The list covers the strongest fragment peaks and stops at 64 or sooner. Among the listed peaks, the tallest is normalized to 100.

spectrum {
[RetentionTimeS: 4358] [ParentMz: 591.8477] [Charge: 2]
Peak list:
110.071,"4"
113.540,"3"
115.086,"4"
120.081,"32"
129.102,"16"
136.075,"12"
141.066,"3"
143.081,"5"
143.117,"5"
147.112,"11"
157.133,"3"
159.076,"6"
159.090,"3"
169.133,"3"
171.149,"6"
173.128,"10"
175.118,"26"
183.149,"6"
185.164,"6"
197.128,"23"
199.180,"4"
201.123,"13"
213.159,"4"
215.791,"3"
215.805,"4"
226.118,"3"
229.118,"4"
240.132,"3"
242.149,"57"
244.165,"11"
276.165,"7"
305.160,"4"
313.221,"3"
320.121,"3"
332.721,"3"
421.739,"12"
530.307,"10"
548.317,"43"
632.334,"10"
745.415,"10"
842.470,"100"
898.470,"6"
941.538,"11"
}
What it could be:
1. AAVVPLETAGVR | near certain
PTMs: none; Chemical formula: C52H91N15O16; Monoisotopic mass: 1181.6768 Da; Error: +3.4 ppm; Share of listed intensity explained: 51%; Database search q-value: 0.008; Source protein: Collagen alpha-4(VI) chain (Col6a4, A0A2B4S7W0); Location: 3873-3884; Organism: Stylophora pistillata; Neutral mass: 1181.681 Da; Residues the ladder does not order: E7-V11
Peak identities:
175.118,y1
632.334,y6
745.415,y7
842.470,y8
421.739,y8^2+
941.538,y9
143.081,b2
242.149,b3
115.086,a2
169.133,VP-CO internal
197.128,VP internal

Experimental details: Enzymatic digestion was performed using trypsin. Measurements were performed with Q Exactive HF as the instrument.